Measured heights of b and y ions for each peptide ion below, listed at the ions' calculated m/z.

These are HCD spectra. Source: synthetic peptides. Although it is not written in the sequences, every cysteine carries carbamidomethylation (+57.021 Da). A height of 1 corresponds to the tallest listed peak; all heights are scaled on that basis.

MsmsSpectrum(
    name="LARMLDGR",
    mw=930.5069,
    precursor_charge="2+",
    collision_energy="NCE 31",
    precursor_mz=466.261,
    x=np.array([175.119, 185.128, 232.140, 341.230, 347.167, 350.694, 374.200, 379.205, 409.719, 460.251, 472.270, 585.354, 591.292, 700.381, 757.403]),
    h=np.array([0.06, 0.04, 1.00, 0.06, 0.02, 0.01, 0.02, 0.02, 0.02, 0.04, 0.02, 0.04, 0.09, 0.65, 0.04]),
    ann=["y1", "b2", "y2", "b3", "y3", "b6++", "y6++", "b7++", "y7++", "y4", "b4", "b5", "y5", "b6", "b7"]
)

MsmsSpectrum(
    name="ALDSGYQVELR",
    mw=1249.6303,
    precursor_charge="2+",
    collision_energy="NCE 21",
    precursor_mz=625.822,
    x=np.array([175.119, 185.128, 288.203, 300.155, 387.187, 404.222, 417.246, 432.732, 444.209, 476.248, 516.314, 533.762, 590.304, 607.272, 644.373, 735.331, 807.436, 834.399, 864.457, 951.489, 963.442, 1066.516, 1076.526, 1179.600]),
    h=np.array([0.11, 0.62, 0.15, 0.40, 0.20, 0.01, 0.30, 0.02, 0.13, 0.04, 0.28, 0.42, 0.16, 0.15, 0.42, 0.10, 0.29, 0.12, 0.43, 0.47, 0.06, 1.00, 0.04, 0.01]),
    ann=["y1", "b2", "y2", "b3", "b4", "y6++", "y3", "y7++", "b5", "y8++", "y4", "y9++", "y10++", "b6", "y5", "b7", "y6", "b8", "y7", "y8", "b9", "y9", "b10", "y10"]
)

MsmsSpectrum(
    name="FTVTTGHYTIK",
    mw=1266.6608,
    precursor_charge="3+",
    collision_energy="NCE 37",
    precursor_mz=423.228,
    x=np.array([147.113, 249.123, 260.197, 331.187, 359.698, 361.245, 410.222, 460.745, 524.308, 661.367, 718.388, 819.436, 920.484]),
    h=np.array([1.00, 0.29, 0.31, 0.15, 0.15, 0.36, 0.25, 0.14, 0.59, 0.07, 0.58, 0.45, 0.65]),
    ann=["y1", "b2", "y2", "y5++", "y6++", "y3", "y7++", "y8++", "y4", "y5", "y6", "y7", "y8"]
)

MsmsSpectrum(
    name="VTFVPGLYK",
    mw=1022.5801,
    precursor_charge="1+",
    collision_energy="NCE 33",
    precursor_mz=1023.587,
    x=np.array([147.113, 201.123, 310.176, 348.192, 423.260, 447.260, 480.282, 544.313, 577.334, 601.334, 676.403, 714.419, 823.471, 877.482, 924.519]),
    h=np.array([0.02, 0.03, 0.13, 0.12, 0.04, 0.05, 0.04, 0.01, 1.00, 0.01, 0.06, 0.03, 0.02, 0.01, 0.01]),
    ann=["y1", "b2", "y2", "b3", "y3", "b4", "y4", "b5", "y5", "b6", "y6", "b7", "y7", "b8", "y8"]
)

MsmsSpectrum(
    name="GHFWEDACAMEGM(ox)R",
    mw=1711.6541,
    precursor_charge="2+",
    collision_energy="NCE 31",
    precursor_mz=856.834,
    x=np.array([175.119, 195.088, 342.156, 379.176, 508.218, 528.235, 639.259, 657.278, 710.296, 772.305, 828.324, 843.342, 870.327, 941.364, 1003.373, 1056.391, 1074.410, 1185.433, 1205.450, 1334.493, 1371.513, 1518.581]),
    h=np.array([0.04, 1.00, 0.71, 0.08, 0.04, 0.09, 0.05, 0.12, 0.06, 0.07, 0.04, 0.06, 0.09, 0.13, 0.03, 0.14, 0.02, 0.18, 0.01, 0.02, 0.25, 0.18]),
    ann=["y1", "b2", "b3", "y3", "y4", "b4", "y5", "b5", "y6", "b6", "y13++", "b7", "y7", "y8", "b8", "y9", "b9", "y10", "b10", "b11", "y11", "y12"]
)

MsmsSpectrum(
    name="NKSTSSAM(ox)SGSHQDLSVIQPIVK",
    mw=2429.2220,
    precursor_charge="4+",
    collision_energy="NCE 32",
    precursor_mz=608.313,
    x=np.array([147.113, 228.663, 243.145, 246.181, 330.177, 338.667, 349.234, 359.265, 412.184, 431.225, 456.318, 518.257, 545.574, 584.377, 605.289, 609.321, 676.326, 697.461, 717.799, 774.341, 796.529, 804.441, 817.857, 823.361, 867.392, 877.959, 883.561, 923.934]),
    h=np.array([0.24, 0.03, 0.15, 0.26, 0.07, 0.06, 0.09, 0.04, 0.06, 0.05, 1.00, 0.09, 0.06, 0.28, 0.14, 0.44, 0.22, 0.81, 0.42, 0.24, 0.20, 0.27, 0.28, 0.04, 0.14, 0.11, 0.25, 0.05]),
    ann=["y1", "y4++", "b2", "y2", "b3", "b7++", "y6++", "y3", "b8++", "b4", "y4", "b5", "b16+++", "y5", "b6", "y17+++", "b7", "y6", "b14++", "b15++", "y7", "y15++", "b16++", "b8", "b17++", "y16++", "y8", "b18++"]
)

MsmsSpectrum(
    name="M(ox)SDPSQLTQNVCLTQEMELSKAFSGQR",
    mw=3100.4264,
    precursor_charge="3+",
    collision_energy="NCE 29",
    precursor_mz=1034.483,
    x=np.array([175.119, 235.075, 350.102, 447.231, 594.299, 662.245, 665.337, 775.329, 793.432, 806.393, 876.377, 880.464, 942.951, 992.485, 1049.506, 1164.060, 1220.602, 1253.631, 1328.147, 1376.673, 1382.673]),
    h=np.array([0.32, 1.00, 0.89, 0.28, 0.22, 0.27, 0.59, 0.54, 0.26, 0.27, 0.21, 0.69, 0.43, 0.30, 0.40, 0.49, 0.36, 0.29, 0.21, 0.37, 0.22]),
    ann=["y1", "b2", "b3", "y4", "y5", "b6", "y6", "b7", "y7", "y14++", "b8", "y8", "y16++", "y17++", "y18++", "y20++", "y21++", "y11", "y23++", "y24++", "y12"]
)

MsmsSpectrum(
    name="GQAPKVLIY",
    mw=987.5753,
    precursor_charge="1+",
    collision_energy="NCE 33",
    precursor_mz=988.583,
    x=np.array([186.087, 257.124, 295.165, 354.177, 482.272, 581.341, 635.413, 694.425, 732.465, 803.503, 807.509]),
    h=np.array([0.22, 0.24, 0.05, 0.06, 0.11, 1.00, 0.04, 0.74, 0.38, 0.08, 0.38]),
    ann=["b2", "b3", "y2", "b4", "b5", "b6", "y5", "b7", "y6", "y7", "b8"]
)

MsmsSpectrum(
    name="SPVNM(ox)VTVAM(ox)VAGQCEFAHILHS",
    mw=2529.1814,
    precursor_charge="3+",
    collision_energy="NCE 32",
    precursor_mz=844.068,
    x=np.array([185.092, 243.109, 284.160, 356.193, 557.261, 606.336, 649.801, 677.373, 824.441, 844.423, 915.460, 1062.496, 1113.515, 1298.595, 1369.632]),
    h=np.array([0.39, 0.36, 0.40, 0.25, 0.24, 0.23, 0.34, 0.23, 0.20, 1.00, 0.48, 0.32, 0.51, 0.55, 0.71]),
    ann=["b2", "y2", "b3", "y3", "y9++", "y5", "y11++", "y6", "y7", "b8", "b9", "b10", "y9", "y11", "y12"]
)